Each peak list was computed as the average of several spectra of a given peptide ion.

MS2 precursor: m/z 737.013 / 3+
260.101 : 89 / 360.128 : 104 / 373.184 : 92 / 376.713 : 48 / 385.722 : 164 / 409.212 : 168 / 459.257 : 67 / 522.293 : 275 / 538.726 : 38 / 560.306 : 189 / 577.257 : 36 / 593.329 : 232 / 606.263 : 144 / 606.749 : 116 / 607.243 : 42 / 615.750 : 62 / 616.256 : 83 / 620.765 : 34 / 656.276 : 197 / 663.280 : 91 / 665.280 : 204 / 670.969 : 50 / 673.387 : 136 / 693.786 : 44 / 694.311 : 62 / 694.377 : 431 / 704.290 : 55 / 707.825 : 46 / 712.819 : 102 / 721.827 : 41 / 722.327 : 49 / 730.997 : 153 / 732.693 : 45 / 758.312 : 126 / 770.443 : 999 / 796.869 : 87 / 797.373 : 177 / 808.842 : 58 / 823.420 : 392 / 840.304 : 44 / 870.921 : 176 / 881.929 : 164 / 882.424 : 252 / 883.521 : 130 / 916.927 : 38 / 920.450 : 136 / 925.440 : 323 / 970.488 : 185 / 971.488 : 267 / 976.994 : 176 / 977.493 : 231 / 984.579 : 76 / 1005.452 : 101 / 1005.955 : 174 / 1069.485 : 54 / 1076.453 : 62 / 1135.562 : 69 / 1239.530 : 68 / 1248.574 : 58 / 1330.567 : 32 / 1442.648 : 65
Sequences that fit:
1. AGAC[+57.0215]SGLSEKDYFETALSFR 99%
Modifications: carbamidomethylation on C4; Chemical formula: C96H145N25O33S; Theoretical neutral mass: 2208.0157 Da; Explained intensity: 44%; Bonds covered: 15 of 19
Annotated peaks:
360.13,b4
409.21,y3
522.29,y4
538.73,b11^2
593.33,y5
693.79,b13^2
694.31,y18^3
694.38,y6
704.29,b8
731.00,prec-H2O^3
758.31,b14^2
796.87,y13^2
808.84,b15^2
823.42,y7
881.93,y15^2
882.42,y15^2 iso1
916.93,y16-NH3^2
925.44,y16^2
970.49,y8
1005.45,y17^2
1005.96,y17^2 iso1
1069.49,y19^2
1076.45,b11
1239.53,b12
1248.57,y10

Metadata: Species: Zea mays. Fragmentation mode: CID.